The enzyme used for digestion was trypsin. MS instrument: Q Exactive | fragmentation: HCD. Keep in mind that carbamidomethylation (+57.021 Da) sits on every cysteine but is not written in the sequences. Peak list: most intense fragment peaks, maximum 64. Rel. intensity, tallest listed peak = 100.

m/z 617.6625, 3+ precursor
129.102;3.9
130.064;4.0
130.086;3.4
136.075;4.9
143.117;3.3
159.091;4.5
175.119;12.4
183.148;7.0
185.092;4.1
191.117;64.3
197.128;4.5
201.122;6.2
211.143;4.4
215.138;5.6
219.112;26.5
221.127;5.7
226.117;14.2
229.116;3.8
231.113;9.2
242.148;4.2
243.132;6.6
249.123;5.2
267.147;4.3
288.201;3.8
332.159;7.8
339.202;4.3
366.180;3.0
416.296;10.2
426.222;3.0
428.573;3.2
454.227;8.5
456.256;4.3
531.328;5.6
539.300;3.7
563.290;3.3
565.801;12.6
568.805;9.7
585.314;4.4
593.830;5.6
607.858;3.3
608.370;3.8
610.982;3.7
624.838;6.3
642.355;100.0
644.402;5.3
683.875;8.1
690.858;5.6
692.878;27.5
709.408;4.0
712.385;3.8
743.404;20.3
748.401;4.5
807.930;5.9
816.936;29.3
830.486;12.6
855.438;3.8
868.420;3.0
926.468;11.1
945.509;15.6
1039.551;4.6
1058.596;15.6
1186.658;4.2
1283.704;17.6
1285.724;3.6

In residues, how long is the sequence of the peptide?
Its length is 15 residues.

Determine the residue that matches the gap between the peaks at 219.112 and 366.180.
Measured gap 147.068 versus residue mass 147.068: a match to phenylalanine (F).

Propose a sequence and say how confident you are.
AFFTTPQLDWIDKLR 99%

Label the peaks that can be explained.
159.091 -> imm. W | 175.119 -> y1 | 191.117 -> a2 | 201.122 -> internal LD-CO | 219.112 -> b2 | 221.127 -> internal FT-CO | 226.117 -> internal PQ | 229.116 -> internal LD | 231.113 -> internal FT-H2O | 242.148 -> internal QL | 249.123 -> internal FT | 288.201 -> y2 | 339.202 -> internal PQL | 366.180 -> b3 | 416.296 -> y3 | 454.227 -> internal PQLD | 531.328 -> y4 | 585.314 -> y9-NH3++ | 593.830 -> y9++ | 642.355 -> y10++ | 644.402 -> y5 | 683.875 -> y11-H2O++ | 692.878 -> y11++ | 743.404 -> y12++ | 807.930 -> y13-H2O++ | 816.936 -> y13++ | 830.486 -> y6 | 945.509 -> y7 | 1058.596 -> y8 | 1186.658 -> y9 | 1283.704 -> y10